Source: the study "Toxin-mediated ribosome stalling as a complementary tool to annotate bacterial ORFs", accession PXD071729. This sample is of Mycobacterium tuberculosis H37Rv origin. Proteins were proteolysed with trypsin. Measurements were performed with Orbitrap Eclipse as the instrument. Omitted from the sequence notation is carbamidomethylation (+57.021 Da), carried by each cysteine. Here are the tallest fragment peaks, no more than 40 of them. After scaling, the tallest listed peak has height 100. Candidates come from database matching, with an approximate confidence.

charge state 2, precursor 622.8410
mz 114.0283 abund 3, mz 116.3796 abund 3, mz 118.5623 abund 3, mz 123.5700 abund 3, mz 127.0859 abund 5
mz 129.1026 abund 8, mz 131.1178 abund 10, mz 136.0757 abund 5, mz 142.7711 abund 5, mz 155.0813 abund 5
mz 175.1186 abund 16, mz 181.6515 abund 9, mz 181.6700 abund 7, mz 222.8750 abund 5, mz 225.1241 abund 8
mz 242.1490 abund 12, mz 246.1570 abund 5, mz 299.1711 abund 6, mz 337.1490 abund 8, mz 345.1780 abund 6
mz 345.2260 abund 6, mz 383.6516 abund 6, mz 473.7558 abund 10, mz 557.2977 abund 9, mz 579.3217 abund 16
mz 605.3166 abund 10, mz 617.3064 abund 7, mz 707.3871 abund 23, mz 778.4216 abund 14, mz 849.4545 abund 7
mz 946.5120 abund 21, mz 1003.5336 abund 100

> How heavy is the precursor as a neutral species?
Neutral mass: 1243.667 Da; formula: (m/z − 1.00728) × 2.

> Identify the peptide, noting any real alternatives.
- IQGPAAQAYVAR, 99%

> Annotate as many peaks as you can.
y1 = 175.1186 | y2 = 246.1570 | y3 = 345.2260 | y5 = 579.3217 | y6 = 707.3871 | y7 = 778.4216 | y8 = 849.4545 | y9 = 946.5120 | y9 2+ = 473.7558 | y10 = 1003.5336 | b2 = 242.1490 | b3 = 299.1711 | b2-NH3 = 225.1241 | int GP-CO = 127.0859 | int GP = 155.0813 | Imm-Y = 136.0757

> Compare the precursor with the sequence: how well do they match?
theoretical_mz=622.8409; error=+0.1 ppm.

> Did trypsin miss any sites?
No, none.

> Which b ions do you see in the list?
b2 and b3.